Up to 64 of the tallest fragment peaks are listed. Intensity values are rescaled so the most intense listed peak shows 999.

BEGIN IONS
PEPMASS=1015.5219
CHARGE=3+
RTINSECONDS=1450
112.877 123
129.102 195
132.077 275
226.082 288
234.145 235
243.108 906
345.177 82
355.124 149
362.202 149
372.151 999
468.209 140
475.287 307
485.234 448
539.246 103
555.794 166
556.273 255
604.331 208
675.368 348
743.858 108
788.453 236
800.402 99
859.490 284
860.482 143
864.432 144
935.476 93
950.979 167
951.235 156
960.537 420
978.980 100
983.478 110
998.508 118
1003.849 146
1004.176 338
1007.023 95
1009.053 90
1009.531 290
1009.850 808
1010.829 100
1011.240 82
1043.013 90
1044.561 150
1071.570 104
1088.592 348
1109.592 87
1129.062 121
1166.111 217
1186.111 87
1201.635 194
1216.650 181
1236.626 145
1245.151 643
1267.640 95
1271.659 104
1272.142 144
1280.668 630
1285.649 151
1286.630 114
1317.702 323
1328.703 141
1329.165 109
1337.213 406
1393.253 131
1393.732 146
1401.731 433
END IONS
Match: NQELASANEAKKSDLQTQQTALAELQSK
Assignment confidence: 99%
Runners-up: none found
Theoretical neutral mass: 3043.5422 Da; Precursor mass error: +0.6 ppm; Explained intensity: 81%; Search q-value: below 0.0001; Protein: Uncharacterized protein (Amuc_1229, B2URG9); Taxon: Akkermansia muciniphila; Order not fixed by the main ion series: N1-Q2, N8-E9, K11-D14, S27-K28
Interpreted peaks: 129.102: y1-H2O, 226.082: b2-NH3, 234.145: y2, 243.108: b2, 345.177: y3-NH3, 355.124: b3-NH3, 362.202: y3, 372.151: b3, 468.209: b4-NH3, 475.287: y4, 485.234: b4, 539.246: b5-NH3, 556.273: b5, 604.331: y5, 675.368: y6, 743.858: b14 2+, 788.453: y7, 800.402: b15 2+, 859.490: y8, 864.432: b16 2+, 960.537: y9, 978.980: b18 2+, 1009.053: y18 2+, 1009.531: precursor-H2O 3+, 1009.850: precursor-NH3 3+, 1043.013: b19 2+, 1044.561: y19 2+, 1071.570: y10-NH3, 1088.592: y10, 1129.062: b21 2+, 1166.111: y21 2+, 1201.635: y22 2+, 1216.650: y11, 1236.626: y23-NH3 2+, 1245.151: y23 2+, 1267.640: b12-NH3, 1271.659: y24-H2O 2+, 1272.142: y24-NH3 2+, 1280.668: y24 2+, 1285.649: b24 2+, 1317.702: y12, 1328.703: y25-NH3 2+, 1337.213: y25 2+, 1401.731: y26 2+

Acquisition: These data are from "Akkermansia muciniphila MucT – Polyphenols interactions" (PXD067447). The sample was taken from Akkermansia muciniphila ATCC BAA-835. Sample details: strain: MucT (ATCC BAA-835); material: cells; medium: basal medium; treatment: vehicle control; time: 21 h. Peptides were generated by digestion with trypsin. Fragmentation: HCD; instrument: Orbitrap Exploris 480.